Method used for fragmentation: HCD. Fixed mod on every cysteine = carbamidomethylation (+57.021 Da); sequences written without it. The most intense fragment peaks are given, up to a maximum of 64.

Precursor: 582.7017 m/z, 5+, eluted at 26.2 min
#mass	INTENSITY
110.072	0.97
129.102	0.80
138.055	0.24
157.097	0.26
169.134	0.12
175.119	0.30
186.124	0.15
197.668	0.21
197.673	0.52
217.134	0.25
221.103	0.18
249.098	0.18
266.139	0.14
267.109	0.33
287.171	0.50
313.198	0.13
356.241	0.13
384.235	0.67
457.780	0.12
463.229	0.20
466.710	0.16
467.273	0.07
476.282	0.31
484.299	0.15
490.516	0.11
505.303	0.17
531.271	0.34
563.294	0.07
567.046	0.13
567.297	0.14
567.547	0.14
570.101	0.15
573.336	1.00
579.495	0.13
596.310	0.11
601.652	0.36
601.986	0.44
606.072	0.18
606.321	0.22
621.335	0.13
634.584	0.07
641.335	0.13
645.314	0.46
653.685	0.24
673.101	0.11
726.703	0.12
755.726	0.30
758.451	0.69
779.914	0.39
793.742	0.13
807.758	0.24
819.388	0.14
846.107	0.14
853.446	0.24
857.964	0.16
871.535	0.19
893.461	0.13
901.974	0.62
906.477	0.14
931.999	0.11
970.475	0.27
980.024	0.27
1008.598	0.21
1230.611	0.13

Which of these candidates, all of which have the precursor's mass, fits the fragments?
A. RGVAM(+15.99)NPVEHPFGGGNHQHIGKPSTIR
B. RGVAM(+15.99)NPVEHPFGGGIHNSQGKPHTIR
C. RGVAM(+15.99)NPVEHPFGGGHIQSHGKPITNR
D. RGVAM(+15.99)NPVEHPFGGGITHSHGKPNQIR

Candidate A. Per candidate, the matched b and y ions number 19 for A, 13 for B, 13 for C and 13 for D.

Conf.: 0.99
Explained peaks: immonium H 110.07, int(GV-28) 129.10, int(GV) 157.10, y1 175.12, y3-18(2+) 186.12, int(EH-18) 249.10, b5(2+) 266.14, int(EH) 267.11, y5(2+) 287.17, b3 313.20, a4 356.24, b4 384.24, int(PVEH) 463.23, b5-64 467.27, y4 476.28, b5 531.27, y5 573.34, y17(3+) 601.65, y17(3+)+i 601.99, b6 645.31, y21(3+) 755.73, y7 758.45, y15(2+) 779.91, y22(3+) 793.74, y16(2+) 853.45, y8 871.54, y17-17(2+) 893.46, y17(2+) 901.97, b9-64 906.48, b9 970.48, y9 1008.60